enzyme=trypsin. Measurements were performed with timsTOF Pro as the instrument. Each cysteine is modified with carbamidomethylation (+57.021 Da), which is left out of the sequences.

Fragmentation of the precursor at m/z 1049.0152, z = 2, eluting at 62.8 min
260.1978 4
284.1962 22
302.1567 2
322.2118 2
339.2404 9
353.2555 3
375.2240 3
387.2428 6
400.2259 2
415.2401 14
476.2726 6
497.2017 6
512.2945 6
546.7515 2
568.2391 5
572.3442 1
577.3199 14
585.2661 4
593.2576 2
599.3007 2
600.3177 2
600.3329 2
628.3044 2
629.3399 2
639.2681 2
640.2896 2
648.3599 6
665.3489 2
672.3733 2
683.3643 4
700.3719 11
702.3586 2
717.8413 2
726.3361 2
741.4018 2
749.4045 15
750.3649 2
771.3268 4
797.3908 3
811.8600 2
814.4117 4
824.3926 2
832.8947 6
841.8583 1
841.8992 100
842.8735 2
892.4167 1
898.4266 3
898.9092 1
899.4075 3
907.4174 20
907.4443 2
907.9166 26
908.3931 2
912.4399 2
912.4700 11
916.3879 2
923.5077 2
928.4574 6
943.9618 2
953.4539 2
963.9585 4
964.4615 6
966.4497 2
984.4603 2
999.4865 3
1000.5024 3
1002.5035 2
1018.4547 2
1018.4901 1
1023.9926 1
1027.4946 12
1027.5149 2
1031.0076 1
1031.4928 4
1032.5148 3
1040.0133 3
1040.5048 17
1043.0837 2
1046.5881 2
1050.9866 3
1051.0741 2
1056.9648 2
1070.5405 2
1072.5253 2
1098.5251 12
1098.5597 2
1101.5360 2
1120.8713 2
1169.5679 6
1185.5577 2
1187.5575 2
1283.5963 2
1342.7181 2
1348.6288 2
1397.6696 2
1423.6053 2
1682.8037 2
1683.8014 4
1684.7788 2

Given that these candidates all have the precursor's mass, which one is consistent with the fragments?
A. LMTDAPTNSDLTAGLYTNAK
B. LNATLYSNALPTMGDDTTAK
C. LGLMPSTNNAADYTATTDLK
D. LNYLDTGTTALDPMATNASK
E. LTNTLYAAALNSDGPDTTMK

C, namely LGLMPSTNNAADYTATTDLK.

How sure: high, 99%
Annotated peaks: {"y2": 260.1978, "b3": 284.1962, "y3": 375.2240, "a4": 387.2428, "b4": 415.2401, "y4": 476.2726, "b5": 512.2945, "y5": 577.3199, "internal PSTNNA": 585.2661, "y6": 648.3599, "a7": 672.3733, "b7": 700.3719, "y7": 749.4045, "b8-NH3": 797.3908, "b8": 814.4117, "y16-H2O 2+": 832.8947, "y16 2+": 841.8992, "y17-H2O 2+": 898.4266, "y17-NH3 2+": 898.9092, "y17-NH3 2+ iso1": 899.4075, "y17 2+": 907.4174, "y17 2+ iso1": 907.9166, "y8": 912.4700, "b9": 928.4574, "y18 2+": 963.9585, "y18 2+ iso1": 964.4615, "b10": 999.4865, "y9": 1027.4946, "precursor-H2O 2+": 1040.0133, "precursor-NH3 2+": 1040.5048, "b11": 1070.5405, "y10": 1098.5251, "y11": 1169.5679, "b12": 1185.5577, "y12": 1283.5963, "b13": 1348.6288, "y13": 1397.6696, "y16": 1682.8037}